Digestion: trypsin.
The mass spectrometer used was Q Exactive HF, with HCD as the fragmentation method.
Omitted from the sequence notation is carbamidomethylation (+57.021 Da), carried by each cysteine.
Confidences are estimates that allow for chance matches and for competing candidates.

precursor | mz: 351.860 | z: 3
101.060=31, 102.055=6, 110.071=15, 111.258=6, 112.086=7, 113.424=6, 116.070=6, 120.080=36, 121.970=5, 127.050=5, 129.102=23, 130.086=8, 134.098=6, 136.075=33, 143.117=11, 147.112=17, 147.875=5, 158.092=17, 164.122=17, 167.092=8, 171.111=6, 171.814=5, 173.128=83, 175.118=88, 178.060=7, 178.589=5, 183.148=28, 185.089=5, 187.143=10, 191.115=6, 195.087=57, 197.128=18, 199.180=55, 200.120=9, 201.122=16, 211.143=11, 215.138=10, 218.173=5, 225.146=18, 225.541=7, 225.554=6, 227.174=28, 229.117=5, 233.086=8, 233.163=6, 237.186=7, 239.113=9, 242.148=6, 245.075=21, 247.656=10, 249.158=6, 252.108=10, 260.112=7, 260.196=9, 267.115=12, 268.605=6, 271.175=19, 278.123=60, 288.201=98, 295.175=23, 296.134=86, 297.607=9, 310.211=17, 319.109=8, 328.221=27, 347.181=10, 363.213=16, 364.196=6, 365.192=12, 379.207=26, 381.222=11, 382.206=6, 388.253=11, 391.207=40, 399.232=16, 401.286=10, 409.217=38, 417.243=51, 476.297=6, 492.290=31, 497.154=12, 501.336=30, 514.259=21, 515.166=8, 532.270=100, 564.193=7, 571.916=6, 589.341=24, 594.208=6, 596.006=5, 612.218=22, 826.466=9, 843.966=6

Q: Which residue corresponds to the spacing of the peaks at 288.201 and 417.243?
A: For a gap of 129.042, the match is glutamate (E), with residue mass 129.043.

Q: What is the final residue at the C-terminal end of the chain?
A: Arginine (R).

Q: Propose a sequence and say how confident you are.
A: GHTLLDEIR, probability 0.99

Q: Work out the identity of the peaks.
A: immonium E 102.055; immonium H 110.071; immonium R-NH3 112.086; y1-NH3 158.092; a2 167.092; y1 175.118; internal TL-CO 187.143; b2 195.087; internal TL-H2O 197.128; internal LL-CO 199.180; y3-H2O++ 200.120; internal LD-CO 201.122; internal TL 215.138; internal LL 227.174; internal LD 229.117; internal HT 239.113; internal DE 245.075; y2-NH3 271.175; b3-H2O 278.123; y2 288.201; b3 296.134; internal TLL-H2O 310.211; internal TLL 328.221; a4 381.222; b4-H2O 391.207; y3-H2O 399.232; b4 409.217; y3 417.243; y4-H2O 514.259; y4 532.270

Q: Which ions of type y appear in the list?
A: y1, y2, y3 and y4.

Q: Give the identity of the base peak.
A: mz=532.270; ion=y4; description=the last 4 residues (DEIR), charge 1+